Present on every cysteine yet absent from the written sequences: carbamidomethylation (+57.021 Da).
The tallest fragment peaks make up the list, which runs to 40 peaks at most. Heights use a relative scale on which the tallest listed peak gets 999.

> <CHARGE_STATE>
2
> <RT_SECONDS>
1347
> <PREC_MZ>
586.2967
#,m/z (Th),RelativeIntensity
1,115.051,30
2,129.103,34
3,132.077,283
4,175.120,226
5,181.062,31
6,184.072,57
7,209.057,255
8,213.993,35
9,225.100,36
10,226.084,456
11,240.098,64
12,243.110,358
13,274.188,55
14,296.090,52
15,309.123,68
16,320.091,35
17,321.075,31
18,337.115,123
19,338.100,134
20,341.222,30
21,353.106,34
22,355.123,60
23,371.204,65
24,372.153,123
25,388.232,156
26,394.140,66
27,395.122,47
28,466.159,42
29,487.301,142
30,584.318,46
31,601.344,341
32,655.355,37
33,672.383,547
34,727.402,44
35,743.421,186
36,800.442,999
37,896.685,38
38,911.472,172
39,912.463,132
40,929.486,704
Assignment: NQEGAANVNVR
Match confidence: high
Formula: C46H78N18O18
Calculated mass: 1170.5741 Da
Mass error: +4.0 ppm
Explained intensity: 76%
Protein match: Spartin (SPART, Q8N0X7)
Location: 638-648
Protein's organism: Homo sapiens
Stretches of unproven order: N1-Q2
Peak assignments: 800.44 y8, 929.49 y9, 672.38 y6, 226.08 b2-NH3, 243.11 b2, 601.34 y5, 175.12 y1, 743.42 y7, 911.47 y9-H2O, 388.23 y3, 487.30 y4, 912.46 y9-NH3, 372.15 b3, 371.20 y3-NH3, 355.12 b3-NH3, 274.19 y2, 584.32 y5-NH3, 655.36 y6-NH3, 225.10 b2-H2O

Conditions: Species sampled: Homo sapiens. The data were collected using HCD fragmentation.